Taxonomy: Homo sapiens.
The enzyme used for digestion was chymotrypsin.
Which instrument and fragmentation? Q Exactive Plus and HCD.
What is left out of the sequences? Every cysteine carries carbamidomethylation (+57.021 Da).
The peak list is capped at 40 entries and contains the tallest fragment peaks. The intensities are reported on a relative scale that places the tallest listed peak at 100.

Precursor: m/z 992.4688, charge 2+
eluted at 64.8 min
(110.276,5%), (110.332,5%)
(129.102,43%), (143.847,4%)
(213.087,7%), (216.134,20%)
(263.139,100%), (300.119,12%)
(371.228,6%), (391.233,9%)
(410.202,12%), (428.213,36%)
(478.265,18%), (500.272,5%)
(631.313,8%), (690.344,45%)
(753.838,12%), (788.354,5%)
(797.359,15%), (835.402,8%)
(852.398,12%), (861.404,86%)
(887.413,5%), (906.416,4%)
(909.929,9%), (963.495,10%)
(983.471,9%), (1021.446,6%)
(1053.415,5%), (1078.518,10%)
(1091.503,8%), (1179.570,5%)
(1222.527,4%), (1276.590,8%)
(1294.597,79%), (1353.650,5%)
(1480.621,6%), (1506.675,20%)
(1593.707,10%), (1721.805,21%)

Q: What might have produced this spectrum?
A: KLEEMGFKDTDPDSKPF (secure, 99%)

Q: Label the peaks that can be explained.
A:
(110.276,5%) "?", (110.332,5%) "?"
(129.102,43%) "?", (143.847,4%) "?"
(213.087,7%) "int DP", (216.134,20%) "int SK"
(263.139,100%) "y2", (300.119,12%) "int PDS"
(371.228,6%) "b3", (391.233,9%) "y3"
(410.202,12%) "?", (428.213,36%) "int PDSK"
(478.265,18%) "y4", (500.272,5%) "b4"
(631.313,8%) "b5", (690.344,45%) "y6"
(753.838,12%) "b13^2", (788.354,5%) "?"
(797.359,15%) "b14^2", (835.402,8%) "b7"
(852.398,12%) "b15-H2O^2", (861.404,86%) "b15^2"
(887.413,5%) "?", (906.416,4%) "y8"
(909.929,9%) "b16^2", (963.495,10%) "b8"
(983.471,9%) "precursor-H2O^2", (1021.446,6%) "y9"
(1053.415,5%) "?", (1078.518,10%) "b9"
(1091.503,8%) "?", (1179.570,5%) "b10"
(1222.527,4%) "?", (1276.590,8%) "b11-H2O"
(1294.597,79%) "b11", (1353.650,5%) "?"
(1480.621,6%) "?", (1506.675,20%) "b13"
(1593.707,10%) "b14", (1721.805,21%) "b15"

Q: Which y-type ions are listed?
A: y2, y3, y4, y6, y8 and y9.

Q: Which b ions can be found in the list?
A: b3, b4, b5, b7, b8, b9, b10, b11, b13, b14, b15 and b16.

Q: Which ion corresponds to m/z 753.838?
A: At m/z 753.838: b13^2, corresponding to the first 13 residues (KLEEMGFKDTDPD), charge 2+.

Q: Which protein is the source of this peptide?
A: Septin-6 (SEPTIN6, Q14141), residues 302 to 318 (other genes whose proteins hold it: 1).